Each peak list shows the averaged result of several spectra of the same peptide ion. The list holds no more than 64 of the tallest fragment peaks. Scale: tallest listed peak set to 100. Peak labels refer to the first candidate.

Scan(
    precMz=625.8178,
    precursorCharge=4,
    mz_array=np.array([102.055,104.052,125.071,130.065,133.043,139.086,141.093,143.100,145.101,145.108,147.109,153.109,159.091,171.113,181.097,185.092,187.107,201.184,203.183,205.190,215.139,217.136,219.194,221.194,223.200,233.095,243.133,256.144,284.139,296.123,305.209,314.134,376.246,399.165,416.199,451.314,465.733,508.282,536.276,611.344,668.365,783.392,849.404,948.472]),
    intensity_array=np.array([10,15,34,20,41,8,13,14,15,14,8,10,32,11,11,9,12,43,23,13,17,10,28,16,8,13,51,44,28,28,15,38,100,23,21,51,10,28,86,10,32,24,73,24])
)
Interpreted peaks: 451.31 (y(1)); 611.34 (y(2)); 668.37 (y(3)); 783.39 (y(4)); 376.25 (b(1)); 536.28 (b(2)); 849.40 (b(5)); 948.47 (b(6)); 508.28 (a(2)); 215.14 (internal LE-CO); 243.13 (internal LE); 256.14 (internal PW-CO); 284.14 (internal PW); 296.12 (internal PTD-H2O); 314.13 (internal PTD); 399.17 (internal PWD); 102.06 (immonium E); 104.05 (immonium M); 133.04 (immonium C(cam)); 159.09 (immonium W); 305.21 (tag ion)
Peptide: [iTRAQ8plex]-AC[Carbamidomethyl]PTDVLEMIPWDGC[Carbamidomethyl]K[iTRAQ8plex]
Assignment confidence: 99%
Theoretical neutral mass: 2499.2421 Da
Explained intensity: 68%
Bond coverage: 8 of 15
From protein: Photosystem I iron-sulfur center (psaC, P62090)
Residues: 20-35
Protein's organism: Arabidopsis thaliana
Order not fixed by the main ion series: P3-D5, L7-W12

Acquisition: Sampled organism(s): Arabidopsis thaliana. MS2 fragmentation method: HCD.